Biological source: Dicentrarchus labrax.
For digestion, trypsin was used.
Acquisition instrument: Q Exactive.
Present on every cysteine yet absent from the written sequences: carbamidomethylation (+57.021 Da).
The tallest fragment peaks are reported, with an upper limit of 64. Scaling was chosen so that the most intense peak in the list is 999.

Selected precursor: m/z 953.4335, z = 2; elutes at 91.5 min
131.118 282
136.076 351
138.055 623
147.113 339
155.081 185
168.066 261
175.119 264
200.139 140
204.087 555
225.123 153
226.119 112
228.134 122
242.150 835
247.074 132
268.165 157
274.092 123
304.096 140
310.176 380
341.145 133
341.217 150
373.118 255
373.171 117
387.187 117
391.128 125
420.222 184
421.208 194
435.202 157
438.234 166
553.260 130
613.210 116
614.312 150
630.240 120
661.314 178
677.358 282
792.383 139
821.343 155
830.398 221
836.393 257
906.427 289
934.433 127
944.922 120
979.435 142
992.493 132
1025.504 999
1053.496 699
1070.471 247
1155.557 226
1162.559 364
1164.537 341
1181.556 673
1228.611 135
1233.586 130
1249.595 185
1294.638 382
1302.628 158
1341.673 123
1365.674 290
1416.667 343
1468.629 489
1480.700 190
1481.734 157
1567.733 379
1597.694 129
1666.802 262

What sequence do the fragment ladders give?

The precursor ion at m/z 953.4335 carries charge 2+, so its neutral mass is 1904.852 Da.

Stepping through the y ions from the C-terminus, beginning from water plus a proton (19.018):
y1 147.113: +128.095 = K
y2 310.176: +163.063 = Y
y3 438.234: +128.058 = Q
y4 553.260: +115.026 = D
y6 836.393: +283.133 = a gap consistent with P + W
y7 992.493: +156.100 = R
y8 1155.557: +163.064 = Y
y9 1302.628: +147.071 = F
y10 1416.667: +114.039 = N
Difference between MH+ and the last y ion: 489.19 = an unread stretch

b series, read from the N-terminus, starting from a proton (1.007):
b2 247.074: +246.067 = a gap consistent with D + M
b3 304.096: +57.022 = G
b4 391.128: +87.032 = S
b(n) 1070.471: +679.343 = an unread stretch
b(n) 1468.629: +398.158 = an unread stretch
Last b ion to whole peptide (MH+, less water): 419.22 = an unread stretch

Between the cleavages of b 391.128 and y 1416.667, by the precursor mass: 99.07 = V

Partial sequence: (246.067 Da)GSVNFYR(283.133 Da)DQYK.

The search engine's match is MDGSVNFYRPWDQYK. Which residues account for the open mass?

MD accounts for the 246.067 gap (calc. 246.067).
PW accounts for the 283.133 gap (calc. 283.132).
Whole peptide: calculated 1904.852 Da, measured 1904.852.

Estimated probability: 0.99
Peak annotations:
- immonium Y, 136.08
- y1, 147.11
- b2, 247.07
- b3, 304.10
- y2, 310.18
- b4-H2O, 373.12
- b4, 391.13
- y3-H2O, 420.22
- y3-NH3, 421.21
- y3, 438.23
- y4, 553.26
- y13^2+, 830.40
- y6, 836.39
- p-NH3^2+, 944.92
- y7, 992.49
- b9, 1070.47
- y8, 1155.56
- y9, 1302.63
- y10, 1416.67
- b12, 1468.63